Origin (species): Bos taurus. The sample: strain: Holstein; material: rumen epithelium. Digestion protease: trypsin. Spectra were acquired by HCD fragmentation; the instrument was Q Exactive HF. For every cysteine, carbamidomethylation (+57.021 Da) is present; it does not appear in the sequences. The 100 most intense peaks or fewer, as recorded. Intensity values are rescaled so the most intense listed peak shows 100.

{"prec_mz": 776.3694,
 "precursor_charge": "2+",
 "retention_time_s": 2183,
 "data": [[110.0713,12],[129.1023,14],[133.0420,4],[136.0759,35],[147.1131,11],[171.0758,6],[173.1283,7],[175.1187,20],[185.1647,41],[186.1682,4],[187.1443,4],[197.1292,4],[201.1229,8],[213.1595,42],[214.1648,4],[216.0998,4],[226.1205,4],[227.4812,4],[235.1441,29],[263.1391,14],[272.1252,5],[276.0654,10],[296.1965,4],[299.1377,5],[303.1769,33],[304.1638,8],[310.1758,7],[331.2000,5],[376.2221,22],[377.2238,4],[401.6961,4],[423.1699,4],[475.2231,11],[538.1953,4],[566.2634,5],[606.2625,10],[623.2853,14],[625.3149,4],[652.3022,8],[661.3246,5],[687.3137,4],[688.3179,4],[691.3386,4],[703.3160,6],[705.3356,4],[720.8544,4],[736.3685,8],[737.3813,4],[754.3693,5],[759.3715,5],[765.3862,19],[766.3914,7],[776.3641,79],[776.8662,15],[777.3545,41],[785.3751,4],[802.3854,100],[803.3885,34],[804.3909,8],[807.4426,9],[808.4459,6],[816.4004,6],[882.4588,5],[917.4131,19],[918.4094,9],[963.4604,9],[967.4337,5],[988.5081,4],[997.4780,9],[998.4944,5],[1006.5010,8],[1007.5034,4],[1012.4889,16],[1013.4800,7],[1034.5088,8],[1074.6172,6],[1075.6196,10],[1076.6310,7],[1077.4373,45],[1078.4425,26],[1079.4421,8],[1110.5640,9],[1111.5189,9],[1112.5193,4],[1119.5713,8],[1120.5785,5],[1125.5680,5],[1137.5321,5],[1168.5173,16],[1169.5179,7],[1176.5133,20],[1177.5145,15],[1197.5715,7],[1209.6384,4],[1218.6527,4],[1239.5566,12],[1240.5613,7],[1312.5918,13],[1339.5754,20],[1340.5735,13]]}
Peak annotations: 175.1187 y1, 303.1769 y2, 475.2231 y4, 606.2625 y5, 705.3356 y6, 802.3854 y7, 401.6961 y7²⁺, 917.4131 y8, 1077.4373 y9, 1176.5133 y10, 1339.5754 y11, 213.1595 b2, 376.2221 b3, 185.1647 a2, 776.3641 precursor²⁺, 197.1292 int. PV, 235.1441 int. VY-CO, 263.1391 int. VY, 276.0654 int. CD, 423.1699 int. YVC, 538.1953 int. YVCD, 133.0420 C(cam) immonium, 136.0759 Y immonium, 186.1682 a2+i, 214.1648 b2+i, 377.2238 b3+i, 776.8662 precursor²⁺+i, 803.3885 y7+i, 804.3909 y7+2i, 918.4094 y8+i, 1078.4425 y9+i, 1079.4421 y9+2i, 1177.5145 y10+i, 1340.5735 y11+i
Proposed sequence: LVYVCDPVMGDQR
Chance of being right: 99%
Mods: only the fixed ones; Backbone bonds with an ion: 10 of 12; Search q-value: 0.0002; Species: Bos taurus